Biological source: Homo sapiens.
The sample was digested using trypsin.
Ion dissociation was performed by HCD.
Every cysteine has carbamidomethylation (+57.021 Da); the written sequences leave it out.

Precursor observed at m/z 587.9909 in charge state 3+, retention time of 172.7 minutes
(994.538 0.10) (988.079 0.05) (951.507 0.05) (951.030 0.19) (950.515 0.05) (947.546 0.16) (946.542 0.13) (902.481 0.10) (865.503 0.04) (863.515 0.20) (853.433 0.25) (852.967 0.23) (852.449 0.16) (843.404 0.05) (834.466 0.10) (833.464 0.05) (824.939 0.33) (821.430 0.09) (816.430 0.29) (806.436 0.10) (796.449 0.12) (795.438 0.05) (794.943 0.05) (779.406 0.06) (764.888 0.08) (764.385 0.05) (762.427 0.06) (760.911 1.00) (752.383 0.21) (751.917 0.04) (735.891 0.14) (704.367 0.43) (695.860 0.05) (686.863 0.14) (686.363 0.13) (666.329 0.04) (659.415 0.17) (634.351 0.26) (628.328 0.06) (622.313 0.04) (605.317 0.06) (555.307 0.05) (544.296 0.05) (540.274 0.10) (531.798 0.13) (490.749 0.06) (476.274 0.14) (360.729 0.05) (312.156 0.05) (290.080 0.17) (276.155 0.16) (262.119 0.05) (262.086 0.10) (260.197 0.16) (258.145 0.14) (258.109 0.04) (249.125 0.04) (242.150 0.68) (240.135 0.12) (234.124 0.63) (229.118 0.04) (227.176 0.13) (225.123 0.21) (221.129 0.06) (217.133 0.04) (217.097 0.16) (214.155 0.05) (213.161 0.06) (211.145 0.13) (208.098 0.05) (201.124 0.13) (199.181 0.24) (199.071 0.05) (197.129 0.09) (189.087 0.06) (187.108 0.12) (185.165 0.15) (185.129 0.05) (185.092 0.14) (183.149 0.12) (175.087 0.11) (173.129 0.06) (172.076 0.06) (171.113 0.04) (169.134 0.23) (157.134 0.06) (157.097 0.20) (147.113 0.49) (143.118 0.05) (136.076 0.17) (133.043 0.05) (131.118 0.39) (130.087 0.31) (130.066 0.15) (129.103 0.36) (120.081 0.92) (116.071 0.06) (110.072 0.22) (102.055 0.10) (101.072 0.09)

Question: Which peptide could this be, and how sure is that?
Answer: LQLPRGMITFESIEK
P(correct): 99%

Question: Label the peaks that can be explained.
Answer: 147.113 y1+; 276.155 y2+; 476.274 y4+; 605.317 y5+; 752.383 y6+; 853.433 y7+; 704.367 y12++; 760.911 y13++; 824.939 y14++; 242.150 b2+; 796.449 b7+; 129.103 y1-H2O+; 130.087 y1-NH3+; 258.145 y2-H2O+; 540.274 y9-H2O++; 695.860 y12-NH3++; 816.430 y14-NH3++; 225.123 b2-NH3+; 214.155 a2+; 173.129 internal SI-CO; 183.149 internal LP-CO; 201.124 internal SI; 211.145 internal LP; 221.129 internal TF-CO; 249.125 internal TF; 555.307 internal PRGMI; 101.072 Q immonium; 102.055 E immonium; 120.081 F immonium